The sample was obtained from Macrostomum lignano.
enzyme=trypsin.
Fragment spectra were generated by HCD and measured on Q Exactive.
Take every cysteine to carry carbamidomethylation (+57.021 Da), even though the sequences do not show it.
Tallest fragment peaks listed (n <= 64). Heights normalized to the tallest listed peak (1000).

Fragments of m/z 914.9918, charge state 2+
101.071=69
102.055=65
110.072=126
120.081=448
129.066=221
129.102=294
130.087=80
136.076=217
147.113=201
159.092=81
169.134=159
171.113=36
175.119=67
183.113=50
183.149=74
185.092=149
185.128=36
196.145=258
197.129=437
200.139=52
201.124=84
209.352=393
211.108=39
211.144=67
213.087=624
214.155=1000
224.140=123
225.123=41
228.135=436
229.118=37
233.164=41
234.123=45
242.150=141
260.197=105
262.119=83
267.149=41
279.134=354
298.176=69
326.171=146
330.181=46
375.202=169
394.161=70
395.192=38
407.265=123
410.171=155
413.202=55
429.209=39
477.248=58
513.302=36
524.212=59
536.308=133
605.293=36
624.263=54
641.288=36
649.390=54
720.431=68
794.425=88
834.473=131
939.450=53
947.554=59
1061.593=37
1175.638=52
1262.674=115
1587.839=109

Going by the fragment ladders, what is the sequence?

The precursor m/z of 914.9918 at charge 2+ translates to a neutral mass of 1827.969 Da.

y series, C-terminal residue first, counted from water plus a proton (19.018):
y1 147.113: +128.095 = K
y2 260.197: +113.084 = L/I
y3 407.265: +147.068 = F
y4 536.308: +129.043 = E
y5 649.390: +113.082 = L/I
y6 720.431: +71.041 = A
y7 834.473: +114.042 = N
y8 947.554: +113.081 = L/I
y9 1061.593: +114.039 = N
y10 1175.638: +114.045 = N
y11 1262.674: +87.036 = S
y? 1587.839: +325.165 = an open gap
Interval from the last y ion to the full peptide (MH+): 241.14 = possibly L/I + Q

What the steps support is {241.14}{325.165}SNNLNALEFLK; they leave the rest open. L stands for leucine or isoleucine, which have the same mass.

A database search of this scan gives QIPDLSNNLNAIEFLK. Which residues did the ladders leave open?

QI accounts for the 241.14 gap (calc. 241.143).
PDL accounts for the 325.165 gap (calc. 325.164).
The whole peptide comes to 1827.973 Da, against 1827.969 measured.

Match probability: 99%
Matched peaks: 147.113 [y1]; 260.197 [y2]; 407.265 [y3]; 536.308 [y4]; 649.390 [y5]; 720.431 [y6]; 834.473 [y7]; 947.554 [y8]; 1061.593 [y9]; 1175.638 [y10]; 1262.674 [y11]; 1587.839 [y14]; 794.425 [y14(2+)]; 242.150 [b2]; 129.102 [y1-H2O]; 130.087 [y1-NH3]; 224.140 [b2-H2O]; 225.123 [b2-NH3]; 101.071 [a1]; 214.155 [a2]; 326.171 [internal-IPD]; 413.202 [internal-PDLS]; 429.209 [internal-LSNN]; 641.288 [internal-PDLSNN]; 102.055 [immonium E]; 120.081 [immonium F]